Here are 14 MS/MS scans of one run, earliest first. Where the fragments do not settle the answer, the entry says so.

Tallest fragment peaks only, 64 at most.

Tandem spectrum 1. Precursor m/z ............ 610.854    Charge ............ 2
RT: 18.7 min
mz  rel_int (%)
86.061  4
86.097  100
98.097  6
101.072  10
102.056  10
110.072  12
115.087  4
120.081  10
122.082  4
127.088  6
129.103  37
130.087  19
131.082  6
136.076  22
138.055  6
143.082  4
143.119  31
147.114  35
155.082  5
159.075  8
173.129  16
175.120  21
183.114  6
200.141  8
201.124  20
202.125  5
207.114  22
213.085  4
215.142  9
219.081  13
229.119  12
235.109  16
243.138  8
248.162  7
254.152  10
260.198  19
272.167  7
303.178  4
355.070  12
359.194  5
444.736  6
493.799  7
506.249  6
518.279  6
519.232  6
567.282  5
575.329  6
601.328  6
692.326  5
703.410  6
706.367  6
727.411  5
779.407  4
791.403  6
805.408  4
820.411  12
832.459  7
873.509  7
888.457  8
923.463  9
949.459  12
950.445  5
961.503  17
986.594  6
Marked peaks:
y1+	147.114
y2+	260.198
y4+	518.279
y7+	873.509
y8+	986.594
y8++	493.799
y9++	575.329
b2+	235.109
b6+	703.410
b7+	832.459
b8+	961.503
y1-H2O+	129.103
y1-NH3+	130.087
a2+	207.114
int VE-CO	201.124
int VE	229.119
imm(L/I)	86.097
imm(E)	102.056
imm(Y)	136.076
Putative IDs:
1. AYINK[+14.0157]VEELK (0.85)
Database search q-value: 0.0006 | Precursor neutral mass: 1219.693 Da

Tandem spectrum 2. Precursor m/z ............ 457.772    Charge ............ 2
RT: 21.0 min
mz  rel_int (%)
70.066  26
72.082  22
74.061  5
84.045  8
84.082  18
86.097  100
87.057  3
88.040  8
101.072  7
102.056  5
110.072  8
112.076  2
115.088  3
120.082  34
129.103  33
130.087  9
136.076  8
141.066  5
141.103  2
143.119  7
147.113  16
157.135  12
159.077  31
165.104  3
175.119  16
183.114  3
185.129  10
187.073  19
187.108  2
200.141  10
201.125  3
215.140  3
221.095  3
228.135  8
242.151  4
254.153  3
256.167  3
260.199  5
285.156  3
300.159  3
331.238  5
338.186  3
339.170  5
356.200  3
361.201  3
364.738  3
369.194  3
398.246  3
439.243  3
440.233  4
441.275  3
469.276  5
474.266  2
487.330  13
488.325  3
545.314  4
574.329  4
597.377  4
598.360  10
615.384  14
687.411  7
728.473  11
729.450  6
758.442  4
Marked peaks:
y1+	147.113
y2+	260.199
y3+	331.238
y4+	487.330
y5+	615.384
y6+	728.473
y6++	364.738
b2+	187.073
b3+	300.159
y1-H2O+	129.103
y1-NH3+	130.087
y5-NH3+	598.360
a1+	88.040
a2+	159.077
int AL-CO	157.135
int AL	185.129
int K[+27.9949]A-CO	200.141
int K[+27.9949]A	228.135
int LQ	242.151
int QK[+27.9949]	285.156
int LQK[+27.9949]	398.246
imm(Q-NH3)	84.045
imm(K-NH3)	84.082
imm(L/I)	86.097
imm(Q)	101.072
Putative IDs:
1. DALQK[+27.9949]ALK (0.90)
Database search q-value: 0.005 | Precursor neutral mass: 913.529 Da

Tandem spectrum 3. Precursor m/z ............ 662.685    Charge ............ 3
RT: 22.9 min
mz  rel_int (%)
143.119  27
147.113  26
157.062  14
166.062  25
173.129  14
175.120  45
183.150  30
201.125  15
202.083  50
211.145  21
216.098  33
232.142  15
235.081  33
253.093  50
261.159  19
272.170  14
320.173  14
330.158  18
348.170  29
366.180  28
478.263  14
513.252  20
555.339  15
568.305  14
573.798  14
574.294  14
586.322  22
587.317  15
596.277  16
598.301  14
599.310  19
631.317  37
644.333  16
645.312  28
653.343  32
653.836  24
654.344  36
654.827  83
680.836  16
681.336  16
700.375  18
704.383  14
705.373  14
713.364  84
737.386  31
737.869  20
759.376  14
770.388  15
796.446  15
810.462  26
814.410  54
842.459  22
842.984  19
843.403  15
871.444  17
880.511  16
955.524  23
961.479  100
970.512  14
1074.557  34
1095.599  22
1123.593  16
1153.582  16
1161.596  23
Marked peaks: none made
Putative IDs: no peptide assigned
Precursor neutral mass: 1985.033 Da

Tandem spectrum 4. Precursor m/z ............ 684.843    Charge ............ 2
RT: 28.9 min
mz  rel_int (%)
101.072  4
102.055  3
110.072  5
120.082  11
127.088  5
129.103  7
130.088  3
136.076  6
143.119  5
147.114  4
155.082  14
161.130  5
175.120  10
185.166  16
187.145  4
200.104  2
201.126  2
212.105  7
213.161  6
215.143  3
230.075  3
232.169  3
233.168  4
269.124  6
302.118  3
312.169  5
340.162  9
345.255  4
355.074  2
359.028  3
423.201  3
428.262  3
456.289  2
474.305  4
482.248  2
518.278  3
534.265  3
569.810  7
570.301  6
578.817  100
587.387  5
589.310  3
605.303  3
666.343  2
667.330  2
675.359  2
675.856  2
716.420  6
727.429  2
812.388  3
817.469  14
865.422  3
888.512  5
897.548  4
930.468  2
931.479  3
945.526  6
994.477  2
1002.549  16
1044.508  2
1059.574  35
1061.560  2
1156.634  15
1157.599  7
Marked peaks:
y1+	175.120
y4+	518.278
y5+	589.310
y7+	865.422
y8+	994.477
y10-CH4SO+	1157.599
a2+	233.168
imm(E)	102.055
imm(F)	120.082
Putative IDs:
1. FLNEM[+31.9898]IAPVM[+15.9949]R (0.35)
2. FLNEM[+31.9898]IAP[+15.9949]VMR (0.05)
Precursor neutral mass: 1367.671 Da

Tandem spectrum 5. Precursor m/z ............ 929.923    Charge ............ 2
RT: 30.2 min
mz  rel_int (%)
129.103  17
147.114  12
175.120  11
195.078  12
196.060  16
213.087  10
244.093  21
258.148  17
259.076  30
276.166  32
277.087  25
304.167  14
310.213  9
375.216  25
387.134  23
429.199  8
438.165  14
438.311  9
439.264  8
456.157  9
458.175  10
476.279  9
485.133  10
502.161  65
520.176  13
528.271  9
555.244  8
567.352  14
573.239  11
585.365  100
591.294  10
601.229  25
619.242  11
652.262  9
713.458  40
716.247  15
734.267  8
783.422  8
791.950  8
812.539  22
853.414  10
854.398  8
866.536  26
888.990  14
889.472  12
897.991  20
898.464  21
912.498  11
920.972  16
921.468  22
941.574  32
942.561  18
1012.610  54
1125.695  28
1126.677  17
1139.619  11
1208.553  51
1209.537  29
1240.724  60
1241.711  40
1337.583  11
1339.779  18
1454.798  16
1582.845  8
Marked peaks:
y1+	175.120
y7+	853.414
y10+	1208.553
y11+	1337.583
b2+	304.167
a1+	129.103
Putative IDs:
1. K[+27.9949]FAM[+15.9949]EPEEFDSDTLR (0.25)
Precursor neutral mass: 1857.831 Da

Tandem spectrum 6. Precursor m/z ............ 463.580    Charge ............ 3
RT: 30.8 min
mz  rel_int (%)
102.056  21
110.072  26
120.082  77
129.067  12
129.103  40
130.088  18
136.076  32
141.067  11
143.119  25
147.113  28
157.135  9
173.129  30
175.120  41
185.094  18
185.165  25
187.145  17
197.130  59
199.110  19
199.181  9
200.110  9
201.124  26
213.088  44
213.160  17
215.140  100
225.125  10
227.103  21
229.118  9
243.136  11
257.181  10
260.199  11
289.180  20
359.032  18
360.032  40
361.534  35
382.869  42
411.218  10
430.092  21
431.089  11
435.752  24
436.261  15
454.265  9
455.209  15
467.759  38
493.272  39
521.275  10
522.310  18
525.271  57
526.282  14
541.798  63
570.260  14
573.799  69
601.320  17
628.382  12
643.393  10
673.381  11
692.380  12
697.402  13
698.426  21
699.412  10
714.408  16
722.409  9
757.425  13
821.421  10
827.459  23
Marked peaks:
y1+	175.120
y4++	289.180
y5+	692.380
y6+	821.421
y6++	411.218
y7++	467.759
y8++	525.271
y9++	573.799
y9+++	382.869
b2+	243.136
y4-CH4SO++	257.181
y5-CH4SO+	628.382
y6-CH4SO+	757.425
y8-CH4SO++	493.272
y9-CH4SO++	541.798
b2-H2O+	225.125
a1+	102.056
a2+	215.140
Putative IDs:
1. ELPDLEDLM[+15.9949]K[+14.0157]R (0.85)
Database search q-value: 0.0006 | Precursor neutral mass: 1387.718 Da

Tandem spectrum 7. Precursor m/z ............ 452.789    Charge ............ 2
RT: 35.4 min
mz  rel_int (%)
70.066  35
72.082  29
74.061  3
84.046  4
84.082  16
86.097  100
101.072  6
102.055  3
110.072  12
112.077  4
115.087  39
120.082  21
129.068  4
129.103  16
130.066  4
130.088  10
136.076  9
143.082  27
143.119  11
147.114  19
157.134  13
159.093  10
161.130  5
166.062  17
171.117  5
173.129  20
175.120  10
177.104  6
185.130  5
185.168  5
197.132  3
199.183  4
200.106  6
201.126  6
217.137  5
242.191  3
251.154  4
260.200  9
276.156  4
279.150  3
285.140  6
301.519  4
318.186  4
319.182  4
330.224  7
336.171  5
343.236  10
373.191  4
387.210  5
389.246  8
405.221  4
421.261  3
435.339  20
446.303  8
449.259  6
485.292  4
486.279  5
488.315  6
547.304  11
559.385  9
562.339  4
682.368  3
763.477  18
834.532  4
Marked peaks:
y1+	147.114
y3+	343.236
b1+	166.062
b2+	279.150
b3+	336.171
b4+	449.259
b5+	562.339
y1-H2O+	129.103
y1-NH3+	130.088
a2+	251.154
a4+	421.261
imm(P)	70.066
imm(V)	72.082
imm(K-NH3)	84.082
imm(L/I)	86.097
imm(H)	110.072
Putative IDs:
1. [+27.9949]-HIGLIPVK (0.60)
Precursor neutral mass: 903.563 Da

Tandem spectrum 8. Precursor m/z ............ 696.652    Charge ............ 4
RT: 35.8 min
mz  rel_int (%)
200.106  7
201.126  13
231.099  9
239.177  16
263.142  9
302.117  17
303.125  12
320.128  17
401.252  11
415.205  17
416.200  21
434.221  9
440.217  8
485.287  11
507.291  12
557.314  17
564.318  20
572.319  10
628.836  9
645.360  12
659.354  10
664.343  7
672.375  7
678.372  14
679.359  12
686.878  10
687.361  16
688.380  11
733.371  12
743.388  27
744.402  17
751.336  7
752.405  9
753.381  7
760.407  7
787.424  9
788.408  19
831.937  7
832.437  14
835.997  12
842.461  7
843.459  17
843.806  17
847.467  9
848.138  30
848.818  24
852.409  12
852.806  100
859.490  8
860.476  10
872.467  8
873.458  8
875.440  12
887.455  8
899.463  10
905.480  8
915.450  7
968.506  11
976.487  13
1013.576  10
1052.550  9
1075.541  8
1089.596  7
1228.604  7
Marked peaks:
y6+	645.360
y7++	401.252
y9+	1013.576
y9++	507.291
y10++	564.318
y11++	628.836
y12++	678.372
y14++	788.408
y15++	831.937
y23+++	852.806
int VENP	440.217
y15++ M+1	832.437
Putative IDs:
1. VKPIRPIGIFSGYVENPDK[+28.0313]TAANIR (0.40)
Precursor neutral mass: 2782.579 Da

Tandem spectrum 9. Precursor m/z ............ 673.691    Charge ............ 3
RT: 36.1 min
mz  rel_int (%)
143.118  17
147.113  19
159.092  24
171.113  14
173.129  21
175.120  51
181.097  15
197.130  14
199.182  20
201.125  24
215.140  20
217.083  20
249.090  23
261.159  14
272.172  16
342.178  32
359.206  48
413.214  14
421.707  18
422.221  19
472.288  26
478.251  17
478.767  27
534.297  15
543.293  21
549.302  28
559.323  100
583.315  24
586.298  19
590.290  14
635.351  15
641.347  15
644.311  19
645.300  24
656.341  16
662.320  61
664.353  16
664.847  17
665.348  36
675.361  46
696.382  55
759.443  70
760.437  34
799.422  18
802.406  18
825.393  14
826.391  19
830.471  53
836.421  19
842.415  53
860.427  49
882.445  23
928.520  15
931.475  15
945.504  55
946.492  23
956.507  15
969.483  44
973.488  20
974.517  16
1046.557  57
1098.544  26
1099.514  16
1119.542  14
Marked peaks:
y1+	175.120
y3+	359.206
y4+	472.288
y5+	559.323
y7+	759.443
y8+	830.471
y9+	945.504
y10+	1046.557
b5+	662.320
b7+	860.427
b8+	973.488
y3-NH3+	342.178
b5-H2O+	644.311
b5-NH3+	645.300
b7-H2O+	842.415
b7-H2O++	421.707
b8-H2O++	478.251
b10-H2O++	586.298
int SL-CO	173.129
int TI-H2O	197.130
int SL	201.125
int TI	215.140
int TD	217.083
Putative IDs:
1. QK[+14.0157]EFDPTITDASLSLPSR (0.55)
2. QKE[+14.0157]FDPTITDASLSLPSR (0.20)
3. QKEFD[+14.0157]PTITDASLSLPSR (0.15)
Precursor neutral mass: 2018.051 Da

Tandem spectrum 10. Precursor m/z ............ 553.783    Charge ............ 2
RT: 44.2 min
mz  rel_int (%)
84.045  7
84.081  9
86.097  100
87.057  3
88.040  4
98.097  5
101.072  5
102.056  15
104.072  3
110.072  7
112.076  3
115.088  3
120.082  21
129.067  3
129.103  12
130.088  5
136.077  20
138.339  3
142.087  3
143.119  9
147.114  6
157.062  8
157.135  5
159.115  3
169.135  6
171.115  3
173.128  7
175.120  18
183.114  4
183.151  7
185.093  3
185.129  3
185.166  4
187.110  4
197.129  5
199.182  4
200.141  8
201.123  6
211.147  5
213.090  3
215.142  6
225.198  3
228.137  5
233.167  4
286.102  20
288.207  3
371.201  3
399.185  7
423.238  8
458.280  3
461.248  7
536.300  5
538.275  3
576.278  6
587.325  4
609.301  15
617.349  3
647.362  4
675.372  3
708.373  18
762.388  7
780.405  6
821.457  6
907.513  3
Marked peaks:
y1+	175.120
y3+	423.238
y5+	609.301
y6+	708.373
y7+	821.457
b2+	157.062
b3+	286.102
b4+	399.185
a2+	129.067
int VA-CO	143.119
int VA	171.115
imm(E-H2O)	84.045
imm(L/I)	86.097
imm(D)	88.040
imm(E)	102.056
imm(F)	120.082
Putative IDs:
1. [+27.9949]-GAEIVADTFR (0.85)
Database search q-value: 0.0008 | Precursor neutral mass: 1105.551 Da

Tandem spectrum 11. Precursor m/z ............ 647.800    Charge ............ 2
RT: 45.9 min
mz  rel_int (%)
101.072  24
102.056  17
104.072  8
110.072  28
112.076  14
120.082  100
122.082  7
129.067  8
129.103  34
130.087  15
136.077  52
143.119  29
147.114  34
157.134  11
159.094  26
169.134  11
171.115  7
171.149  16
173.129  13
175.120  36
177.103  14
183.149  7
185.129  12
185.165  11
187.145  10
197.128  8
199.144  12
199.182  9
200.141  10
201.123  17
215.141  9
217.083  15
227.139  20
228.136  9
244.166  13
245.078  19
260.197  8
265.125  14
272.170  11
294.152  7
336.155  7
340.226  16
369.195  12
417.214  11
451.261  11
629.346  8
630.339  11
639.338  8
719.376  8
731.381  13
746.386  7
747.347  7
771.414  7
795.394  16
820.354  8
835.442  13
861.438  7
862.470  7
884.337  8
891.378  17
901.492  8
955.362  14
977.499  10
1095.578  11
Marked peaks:
y1+	147.114
y2+	294.152
y6+	884.337
y7+	955.362
b2+	227.139
b3+	340.226
y1-H2O+	129.103
y1-NH3+	130.087
y7-CH4SO+	891.378
a2+	199.144
imm(E)	102.056
imm(W)	159.094
Putative IDs:
1. [+27.9949]-VVLAEDC[+57.0215]WM[+15.9949]K (0.70)
Precursor neutral mass: 1293.585 Da

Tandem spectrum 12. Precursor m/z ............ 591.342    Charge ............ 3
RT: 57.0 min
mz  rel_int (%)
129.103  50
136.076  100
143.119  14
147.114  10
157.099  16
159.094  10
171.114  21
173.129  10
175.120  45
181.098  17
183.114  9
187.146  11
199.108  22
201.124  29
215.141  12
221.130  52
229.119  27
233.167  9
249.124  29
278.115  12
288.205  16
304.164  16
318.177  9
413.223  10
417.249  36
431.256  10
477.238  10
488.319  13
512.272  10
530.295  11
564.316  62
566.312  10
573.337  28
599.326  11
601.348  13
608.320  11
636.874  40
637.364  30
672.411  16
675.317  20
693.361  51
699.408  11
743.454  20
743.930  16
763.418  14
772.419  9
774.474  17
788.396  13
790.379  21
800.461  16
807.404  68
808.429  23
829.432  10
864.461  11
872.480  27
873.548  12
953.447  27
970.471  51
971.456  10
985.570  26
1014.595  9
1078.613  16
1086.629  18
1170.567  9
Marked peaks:
y1+	175.120
y7+	774.474
y8+	873.548
y11++	601.348
y12++	636.874
y14++	743.930
b2+	157.099
a2+	129.103
Putative IDs:
1. GVETIANDVVSLATK[+28.0313]AR (0.35)
Precursor neutral mass: 1771.004 Da

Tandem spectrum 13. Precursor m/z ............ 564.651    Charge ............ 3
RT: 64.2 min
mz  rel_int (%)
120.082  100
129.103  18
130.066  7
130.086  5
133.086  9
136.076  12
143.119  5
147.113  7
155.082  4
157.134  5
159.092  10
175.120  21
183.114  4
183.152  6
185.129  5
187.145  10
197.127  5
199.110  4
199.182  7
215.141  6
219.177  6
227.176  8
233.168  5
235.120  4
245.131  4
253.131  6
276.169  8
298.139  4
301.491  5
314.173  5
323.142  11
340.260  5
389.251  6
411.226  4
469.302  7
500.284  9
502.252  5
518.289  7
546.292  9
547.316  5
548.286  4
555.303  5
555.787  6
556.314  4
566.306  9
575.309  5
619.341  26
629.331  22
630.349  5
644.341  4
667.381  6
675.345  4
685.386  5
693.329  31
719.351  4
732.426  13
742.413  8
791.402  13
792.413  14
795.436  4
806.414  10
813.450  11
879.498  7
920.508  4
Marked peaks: none made
Putative IDs: not identified
Precursor neutral mass: 1690.931 Da

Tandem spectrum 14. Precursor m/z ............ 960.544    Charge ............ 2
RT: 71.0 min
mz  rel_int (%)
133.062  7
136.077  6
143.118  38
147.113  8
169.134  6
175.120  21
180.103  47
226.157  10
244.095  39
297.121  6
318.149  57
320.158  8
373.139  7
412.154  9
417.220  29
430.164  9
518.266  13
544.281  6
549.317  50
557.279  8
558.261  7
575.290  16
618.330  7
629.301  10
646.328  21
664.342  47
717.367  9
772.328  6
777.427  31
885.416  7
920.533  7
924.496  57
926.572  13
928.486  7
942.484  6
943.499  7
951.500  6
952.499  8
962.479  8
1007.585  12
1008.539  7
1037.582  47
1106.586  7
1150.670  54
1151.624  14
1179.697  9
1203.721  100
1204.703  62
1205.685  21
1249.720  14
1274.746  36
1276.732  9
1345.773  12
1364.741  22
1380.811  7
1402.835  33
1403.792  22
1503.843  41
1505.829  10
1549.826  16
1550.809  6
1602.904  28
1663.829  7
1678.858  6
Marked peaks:
y1+	175.120
y9+	1007.585
y11+	1203.721
y12+	1274.746
y13+	1345.773
y15+	1503.843
y16+	1602.904
b2+	318.149
b3+	417.220
b4+	518.266
b5+	575.290
b6+	646.328
b7+	717.367
b5-H2O+	557.279
a1+	143.118
a6+	618.330
Putative IDs:
1. [+57.0215]-LM[+15.9949]VTGAAPVSATVLTFLR (0.35)
Precursor neutral mass: 1919.073 Da

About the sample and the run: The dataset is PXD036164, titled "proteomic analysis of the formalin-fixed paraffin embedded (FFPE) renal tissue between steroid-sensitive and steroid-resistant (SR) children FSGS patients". Source organism: Homo sapiens. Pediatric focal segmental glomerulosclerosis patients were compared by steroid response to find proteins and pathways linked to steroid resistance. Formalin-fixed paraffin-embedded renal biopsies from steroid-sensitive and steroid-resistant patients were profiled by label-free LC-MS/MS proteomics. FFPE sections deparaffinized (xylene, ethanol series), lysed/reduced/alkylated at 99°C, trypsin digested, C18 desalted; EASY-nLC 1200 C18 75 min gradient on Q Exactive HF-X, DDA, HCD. Sample details: material: kidney biopsy, formalin-fixed paraffin-embedded; clinical group: focal segmental glomerulosclerosis (children). Proteins were proteolysed with trypsin. The peptide ions were fragmented by HCD.